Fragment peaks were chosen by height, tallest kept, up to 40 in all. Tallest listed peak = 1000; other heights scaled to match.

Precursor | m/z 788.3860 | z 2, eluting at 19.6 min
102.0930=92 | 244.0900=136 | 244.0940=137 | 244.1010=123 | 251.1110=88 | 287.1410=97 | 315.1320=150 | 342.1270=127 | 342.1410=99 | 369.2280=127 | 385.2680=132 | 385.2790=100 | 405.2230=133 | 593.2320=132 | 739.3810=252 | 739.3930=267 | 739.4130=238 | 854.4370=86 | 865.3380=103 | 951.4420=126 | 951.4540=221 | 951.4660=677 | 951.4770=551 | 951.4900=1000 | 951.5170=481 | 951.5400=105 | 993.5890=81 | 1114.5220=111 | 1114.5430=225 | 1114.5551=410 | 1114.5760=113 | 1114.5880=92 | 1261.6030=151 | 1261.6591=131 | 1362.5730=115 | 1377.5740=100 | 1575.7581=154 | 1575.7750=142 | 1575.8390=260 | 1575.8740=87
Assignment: ADGAFYPDEIQRPP (90%)
Modified residues: none
Molecular formula: C71H102N18O23
Explained intensity: 34%
Bond coverage: 7 of 13
Source protein: Tax1-binding protein 1 (TAX1BP1, Q86VP1)
Position in protein: 648-661
Species: Homo sapiens
Residues whose order the peaks leave open: A1-G3, E9-Q11, R12-P14
Fragment annotation: 244.09 (b3), 315.13 (b4), 369.23 (y3), 739.38 (int PDEIQR), 739.41 (y6), 854.44 (y7), 951.49 (y8), 1114.56 (y9), 1261.60 (y10), 1575.76 (precursor)

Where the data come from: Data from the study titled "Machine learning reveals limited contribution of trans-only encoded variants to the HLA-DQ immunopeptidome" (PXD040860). Sample organism: Homo sapiens. Sample details: run type: fraction series; strain: IHW09084; material: HLA-homozygous B lymphoblastoid cells; medium: RPMI with 15% fetal bovine serum and sodium pyruvate; extract: HLA-DQ-bound peptides (SPVL3 antibody affinity eluate); fraction: RP-HPLC fraction 21. Peptides analyzed as is, no protease digest. Data were collected on TripleTOF 5600.